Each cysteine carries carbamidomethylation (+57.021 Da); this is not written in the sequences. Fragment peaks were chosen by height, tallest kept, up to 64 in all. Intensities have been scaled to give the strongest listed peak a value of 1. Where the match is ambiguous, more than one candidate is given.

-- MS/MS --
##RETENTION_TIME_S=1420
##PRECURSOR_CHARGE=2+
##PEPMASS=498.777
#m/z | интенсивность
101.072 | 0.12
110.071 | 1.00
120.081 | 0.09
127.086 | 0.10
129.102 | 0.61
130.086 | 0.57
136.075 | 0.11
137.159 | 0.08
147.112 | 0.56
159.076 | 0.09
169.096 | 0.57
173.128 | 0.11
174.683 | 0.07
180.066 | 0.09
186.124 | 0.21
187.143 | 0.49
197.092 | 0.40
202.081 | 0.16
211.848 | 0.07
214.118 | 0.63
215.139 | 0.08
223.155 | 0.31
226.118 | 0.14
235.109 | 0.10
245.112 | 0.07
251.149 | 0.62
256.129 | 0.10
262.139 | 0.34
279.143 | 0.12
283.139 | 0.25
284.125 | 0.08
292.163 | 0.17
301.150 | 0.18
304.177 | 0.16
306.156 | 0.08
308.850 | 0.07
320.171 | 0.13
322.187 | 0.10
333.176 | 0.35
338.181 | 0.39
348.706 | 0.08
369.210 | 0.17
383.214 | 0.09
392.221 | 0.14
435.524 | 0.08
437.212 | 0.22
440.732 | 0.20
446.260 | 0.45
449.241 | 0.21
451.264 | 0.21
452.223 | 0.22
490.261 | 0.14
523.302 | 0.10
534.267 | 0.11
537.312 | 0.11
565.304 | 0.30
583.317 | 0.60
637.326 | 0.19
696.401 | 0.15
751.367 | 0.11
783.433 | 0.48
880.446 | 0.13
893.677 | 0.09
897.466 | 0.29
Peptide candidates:
1. VNSLHLADK (prob. 0.50)
2. VNSIHLADK (prob. 0.50)
Leucine and isoleucine cannot be told apart here.
Annotation (first sequence): imm H = 110.071; b2 = 214.118; internal-LH = 251.149; y1-H2O = 129.102; y5 = 583.317; y1-NH3 = 130.086; y1 = 147.112; y7 = 783.433; y4 = 446.260; b2-NH3 = 197.092; internal-SLH = 338.181; y3 = 333.176; y2 = 262.139; internal-LH-CO = 223.155; y5-H2O = 565.304; b3-H2O = 283.139; internal-HLAD = 437.212; internal-NSLH = 452.223; y8 2+ = 449.241; a2 = 186.124; internal-SLHL = 451.264; y8-NH3 2+ = 440.732; b3 = 301.150; y5 2+ = 292.163; internal-NS = 202.081; y6 = 696.401; y7 2+ = 392.221; parent-NH3 2+ = 490.261; y8-NH3 = 880.446; internal-SLH-H2O = 320.171; b5-NH3 = 534.267; internal-HLA = 322.187; y7-H2O 2+ = 383.214; y6 2+ = 348.706; b3-NH3 = 284.125; y2-NH3 = 245.112

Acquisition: Enzyme: trypsin. Run on Q Exactive, fragmented with HCD.